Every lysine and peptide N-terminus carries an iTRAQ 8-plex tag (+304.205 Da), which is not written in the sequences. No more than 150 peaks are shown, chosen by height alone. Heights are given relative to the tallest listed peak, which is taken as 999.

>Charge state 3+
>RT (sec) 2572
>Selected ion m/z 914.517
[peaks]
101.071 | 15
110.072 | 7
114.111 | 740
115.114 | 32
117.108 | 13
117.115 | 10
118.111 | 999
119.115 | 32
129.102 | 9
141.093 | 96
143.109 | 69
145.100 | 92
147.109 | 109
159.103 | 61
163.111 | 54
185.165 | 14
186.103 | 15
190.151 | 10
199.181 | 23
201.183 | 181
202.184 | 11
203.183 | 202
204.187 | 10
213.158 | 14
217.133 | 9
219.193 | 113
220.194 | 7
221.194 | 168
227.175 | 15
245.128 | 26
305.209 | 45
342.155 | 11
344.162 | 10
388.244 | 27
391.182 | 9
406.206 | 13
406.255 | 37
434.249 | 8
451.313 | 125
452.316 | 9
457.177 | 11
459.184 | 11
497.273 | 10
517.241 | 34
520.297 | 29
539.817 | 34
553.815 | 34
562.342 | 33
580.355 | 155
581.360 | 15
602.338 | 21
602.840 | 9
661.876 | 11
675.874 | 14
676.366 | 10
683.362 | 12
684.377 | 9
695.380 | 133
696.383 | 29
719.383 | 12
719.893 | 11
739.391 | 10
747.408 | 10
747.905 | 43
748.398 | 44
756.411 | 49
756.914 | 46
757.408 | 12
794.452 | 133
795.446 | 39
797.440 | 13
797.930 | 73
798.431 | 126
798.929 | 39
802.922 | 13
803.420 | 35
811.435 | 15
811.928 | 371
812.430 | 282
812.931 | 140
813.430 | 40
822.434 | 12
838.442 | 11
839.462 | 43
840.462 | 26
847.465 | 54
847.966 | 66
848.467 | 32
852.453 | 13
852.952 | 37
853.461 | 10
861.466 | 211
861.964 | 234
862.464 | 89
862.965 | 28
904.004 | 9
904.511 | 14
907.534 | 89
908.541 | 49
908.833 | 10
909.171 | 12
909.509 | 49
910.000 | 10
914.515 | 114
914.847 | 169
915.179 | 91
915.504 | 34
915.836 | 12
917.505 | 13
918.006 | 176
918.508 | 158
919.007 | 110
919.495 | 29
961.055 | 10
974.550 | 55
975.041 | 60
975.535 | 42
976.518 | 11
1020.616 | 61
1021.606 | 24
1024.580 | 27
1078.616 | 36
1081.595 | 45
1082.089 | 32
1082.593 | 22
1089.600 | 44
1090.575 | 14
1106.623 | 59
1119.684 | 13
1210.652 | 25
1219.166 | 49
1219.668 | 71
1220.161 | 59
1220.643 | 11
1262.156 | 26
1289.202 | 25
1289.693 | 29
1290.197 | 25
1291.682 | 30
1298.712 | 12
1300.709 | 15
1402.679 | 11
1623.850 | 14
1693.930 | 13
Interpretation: TNYRPGLPFSGQVLLVDEK 99%
Chemical formula: C111[13C]14H201N31[15N]2O35
Theoretical neutral mass: 2740.5373 Da
Matched intensity: 68%
Bond coverage: 17 of 18
Stretches of unproven order: P5-G6
Annotation: 451.31 [y1 +K] | 580.36 [y2 +E] | 695.38 [y3 +D] | 794.45 [y4 +V] | 907.53 [y5 +L] | 1020.62 [y6 +L] | 1119.68 [y7 +V] | 406.26 [b1 +T] | 520.30 [b2 +N] | 683.36 [b3 +Y] | 839.46 [b4 +R] | 497.27 [b6^2 +PG] | 1106.62 [b7 +L] | 553.82 [b7^2] | 602.34 [b8^2 +P] | 675.87 [b9^2 +F] | 719.38 [b10^2 +S] | 747.91 [b11^2 +G] | 811.93 [b12^2 +Q] | 861.47 [b13^2 +V] | 918.01 [b14^2 +L] | 974.55 [b15^2 +L] | 1081.60 [b17^2 +VD] | 562.34 [y2-H2O] | 822.43 [b4-NH3] | 919.50 [b5-NH3] | 976.52 [b6-NH3] | 1089.60 [b7-NH3] | 739.39 [b11-NH3^2] | 802.92 [b12-H2O^2] | 803.42 [b12-NH3^2] | 852.45 [b13-H2O^2] | 852.95 [b13-NH3^2] | 908.83 [prec-NH3^3] | 914.52 [prec^3] | 185.17 [internal-VL-CO] | 199.18 [internal-LL-CO] | 213.16 [internal-VL] | 217.13 [internal-PF-CO] | 227.18 [internal-LL] | 245.13 [internal-PF] | 517.24 [internal-PFSGQ] | 101.07 [imm(Q)] | 305.21 [intact tag] | 114.11 [reporter] | 115.11 [reporter] | 117.11 [reporter] | 117.12 [reporter] | 118.11 [reporter] | 119.12 [reporter] | 452.32 [y1 M+1] | 581.36 [y2 M+1] | 602.84 [b8^2 M+1] | 696.38 [y3 M+1] | 812.43 [b12^2 M+1] | 812.93 [b12^2 M+2] | 813.43 [b12^2 M+3] | 840.46 [b4 M+1] | 853.46 [b13-NH3^2 M+1] | 861.96 [b13^2 M+1] | 862.46 [b13^2 M+2] | 862.97 [b13^2 M+3] | 908.54 [y5 M+1] | 909.17 [prec-NH3^3 M+1] | 914.85 [prec^3 M+1] | 915.18 [prec^3 M+2] | 918.51 [b14^2 M+1] | 919.01 [b14^2 M+2] | 1082.09 [b17^2 M+1] | 1082.59 [b17^2 M+2]

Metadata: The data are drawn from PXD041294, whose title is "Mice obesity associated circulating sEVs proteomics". Experimental condition: organism: Mus musculus; strain: C57BL/6; material: circulating small extracellular vesicles from blood; extract: ultracentrifugation-purified small extracellular vesicles, tryptic peptides; diet: control diet and high fat diet samples mixed (iTRAQ). Enzyme used for proteolysis: trypsin. Mass spectrometer: Q Exactive.